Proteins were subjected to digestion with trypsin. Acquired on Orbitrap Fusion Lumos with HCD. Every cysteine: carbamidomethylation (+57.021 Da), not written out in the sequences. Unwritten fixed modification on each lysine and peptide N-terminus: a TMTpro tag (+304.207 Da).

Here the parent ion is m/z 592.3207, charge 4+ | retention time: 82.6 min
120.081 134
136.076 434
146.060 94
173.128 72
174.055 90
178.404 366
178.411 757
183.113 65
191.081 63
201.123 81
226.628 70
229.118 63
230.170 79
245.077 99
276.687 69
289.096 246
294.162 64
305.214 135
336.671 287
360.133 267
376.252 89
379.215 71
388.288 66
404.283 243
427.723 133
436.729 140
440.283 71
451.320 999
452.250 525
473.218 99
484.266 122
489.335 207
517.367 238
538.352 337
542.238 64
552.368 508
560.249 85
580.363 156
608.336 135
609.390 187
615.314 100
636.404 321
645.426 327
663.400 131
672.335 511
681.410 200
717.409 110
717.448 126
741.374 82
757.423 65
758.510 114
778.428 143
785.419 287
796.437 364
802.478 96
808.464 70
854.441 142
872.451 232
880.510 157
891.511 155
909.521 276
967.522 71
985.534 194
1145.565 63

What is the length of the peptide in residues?
Number of residues: 15.

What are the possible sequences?
M(+15.99)YGISLCQAILDETK (confidence 0.99)

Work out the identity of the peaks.
136.08 immonium Y; 173.13 int(IS-28); 183.11 int(IS-18); 201.12 int(IS); 229.12 int(LD); 245.08 int(DE); 276.69 y2^2; 289.10 int(CQ); 305.21 cleaved tag; 360.13 int(CQA); 451.32 y1; 452.25 b1; 473.22 int(LCQA); 552.37 y2; 608.34 b3-64; 615.31 b2; 663.40 y3-18; 672.34 b3; 681.41 y3; 757.42 a4; 778.43 y4-18; 785.42 b4; 796.44 y4; 854.44 b5-18; 872.45 b5; 891.51 y5-18; 909.52 y5; 967.52 b6-18; 985.53 b6; 1145.57 b7